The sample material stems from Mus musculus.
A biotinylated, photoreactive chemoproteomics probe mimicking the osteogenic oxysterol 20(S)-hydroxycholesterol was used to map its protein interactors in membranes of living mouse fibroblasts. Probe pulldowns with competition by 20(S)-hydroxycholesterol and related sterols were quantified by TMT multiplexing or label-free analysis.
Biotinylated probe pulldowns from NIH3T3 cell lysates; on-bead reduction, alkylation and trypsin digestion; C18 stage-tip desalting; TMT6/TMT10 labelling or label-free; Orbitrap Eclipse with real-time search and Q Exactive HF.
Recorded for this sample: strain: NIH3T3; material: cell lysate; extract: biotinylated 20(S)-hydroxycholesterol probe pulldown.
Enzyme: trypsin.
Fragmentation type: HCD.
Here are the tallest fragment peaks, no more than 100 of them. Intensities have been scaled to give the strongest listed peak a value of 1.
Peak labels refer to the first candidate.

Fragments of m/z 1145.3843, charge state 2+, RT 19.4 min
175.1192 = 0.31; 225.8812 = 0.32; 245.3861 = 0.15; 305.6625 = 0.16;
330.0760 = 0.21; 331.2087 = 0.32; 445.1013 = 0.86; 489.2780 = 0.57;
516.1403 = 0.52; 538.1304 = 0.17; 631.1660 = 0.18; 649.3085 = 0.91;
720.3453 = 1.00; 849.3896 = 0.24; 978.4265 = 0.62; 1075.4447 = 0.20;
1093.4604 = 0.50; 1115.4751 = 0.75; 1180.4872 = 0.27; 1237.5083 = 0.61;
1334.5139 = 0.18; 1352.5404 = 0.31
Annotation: 175.12 y1 | 331.21 y3 | 489.28 y5 | 649.31 y6 | 720.35 y7 | 849.39 y8 | 978.43 y9 | 1093.46 y10 | 1180.49 y11 | 1237.51 y12 | 1352.54 y13 | 330.08 b3 | 445.10 b4 | 516.14 b5 | 631.17 b6 | 1075.44 y10-H2O | 1334.51 y13-H2O | 538.13 internal-DC[+57.0215]M[+15.9949]D
Putative peptide: C[+39.9949]DADADC[+57.0215]M[+15.9949]DGSDEEAC[+57.0215]GTGVR - 70% / anything else - 30%
Observed mass: 2288.754 Da